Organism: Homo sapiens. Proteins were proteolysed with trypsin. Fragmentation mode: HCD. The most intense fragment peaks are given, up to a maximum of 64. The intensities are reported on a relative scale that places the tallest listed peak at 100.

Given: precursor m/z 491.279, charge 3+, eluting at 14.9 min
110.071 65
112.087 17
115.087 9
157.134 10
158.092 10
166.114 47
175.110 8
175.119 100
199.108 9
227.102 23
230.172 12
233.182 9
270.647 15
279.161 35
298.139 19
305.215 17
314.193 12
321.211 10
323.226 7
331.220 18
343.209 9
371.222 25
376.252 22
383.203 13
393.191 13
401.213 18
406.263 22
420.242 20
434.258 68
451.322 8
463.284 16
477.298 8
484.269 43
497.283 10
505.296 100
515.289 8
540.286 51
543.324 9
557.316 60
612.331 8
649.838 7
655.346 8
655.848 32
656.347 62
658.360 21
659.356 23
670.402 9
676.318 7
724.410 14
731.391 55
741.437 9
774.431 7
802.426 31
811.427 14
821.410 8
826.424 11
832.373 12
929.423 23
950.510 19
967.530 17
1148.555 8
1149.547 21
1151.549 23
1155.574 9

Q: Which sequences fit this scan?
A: (+304.21)-AEPEAIPERR (firm, 99%)

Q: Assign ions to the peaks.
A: imm(R-NH3) at 112.087 | y1-NH3 at 158.092 | y2++ at 166.114 | y1 at 175.119 | internal EP-CO at 199.108 | internal EP at 227.102 | y4-NH3++ at 270.647 | y4++ at 279.161 | internal PEA at 298.139 | cleaved tag at 305.215 | y2-NH3 at 314.193 | y2 at 331.220 | y6++ at 371.222 | b1 at 376.252 | internal PER at 383.203 | a2 at 477.298 | y8++ at 484.269 | b2 at 505.296 | y4-NH3 at 540.286 | y4 at 557.316 | y5 at 670.402 | y6-NH3 at 724.410 | b4 at 731.391 | y6 at 741.437 | a5 at 774.431 | b5 at 802.426 | y8-NH3 at 950.510 | y8 at 967.530

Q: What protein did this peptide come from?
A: BLOC-2 complex member HPS3 (HPS3, Q969F9), residues 451 to 460.